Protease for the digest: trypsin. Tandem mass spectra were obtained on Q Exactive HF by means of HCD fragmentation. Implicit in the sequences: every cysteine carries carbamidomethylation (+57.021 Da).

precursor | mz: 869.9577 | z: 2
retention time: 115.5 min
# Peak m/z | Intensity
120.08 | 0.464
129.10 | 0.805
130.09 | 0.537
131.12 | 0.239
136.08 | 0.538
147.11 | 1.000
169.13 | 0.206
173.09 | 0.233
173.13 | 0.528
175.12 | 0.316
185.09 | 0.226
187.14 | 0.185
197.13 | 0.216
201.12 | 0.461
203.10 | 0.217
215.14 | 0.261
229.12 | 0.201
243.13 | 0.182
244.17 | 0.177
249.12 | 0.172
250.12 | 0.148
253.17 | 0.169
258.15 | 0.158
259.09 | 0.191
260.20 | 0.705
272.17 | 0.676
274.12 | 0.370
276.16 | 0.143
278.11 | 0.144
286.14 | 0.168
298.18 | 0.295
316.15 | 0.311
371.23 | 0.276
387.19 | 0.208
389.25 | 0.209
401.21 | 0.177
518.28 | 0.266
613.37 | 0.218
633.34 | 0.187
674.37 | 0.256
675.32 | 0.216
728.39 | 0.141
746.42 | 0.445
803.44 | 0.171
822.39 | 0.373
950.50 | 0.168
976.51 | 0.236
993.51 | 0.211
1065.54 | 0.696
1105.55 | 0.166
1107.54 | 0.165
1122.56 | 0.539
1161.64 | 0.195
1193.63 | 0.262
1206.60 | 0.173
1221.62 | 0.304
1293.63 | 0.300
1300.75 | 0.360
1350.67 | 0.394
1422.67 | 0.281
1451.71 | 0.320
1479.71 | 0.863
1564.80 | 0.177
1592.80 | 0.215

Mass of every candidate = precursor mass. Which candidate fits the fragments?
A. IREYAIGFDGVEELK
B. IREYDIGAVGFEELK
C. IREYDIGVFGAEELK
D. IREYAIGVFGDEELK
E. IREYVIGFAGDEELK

Answer: A
Compare the matched b and y ions: 15 for A, 8 for B, 8 for C, 12 for D and 8 for E.

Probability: 0.99
Identified fragments: 120.08 imm(F), 129.10 y1-18, 130.09 y1-17, 136.08 imm(Y), 147.11 y1, 201.12 internal VE-28, 215.14 internal EL-28, 229.12 internal VE, 243.13 internal EL, 253.17 b2-17, 259.09 internal EE, 260.20 y2, 286.14 internal GVE, 371.23 y3-18, 389.25 y3, 518.28 y4, 633.34 b5, 674.37 y6, 746.42 b6, 803.44 b7, 950.50 b8, 1065.54 b9, 1122.56 b10, 1193.63 a11, 1221.62 b11, 1350.67 b12, 1451.71 y13-18, 1479.71 b13, 1564.80 a14, 1592.80 b14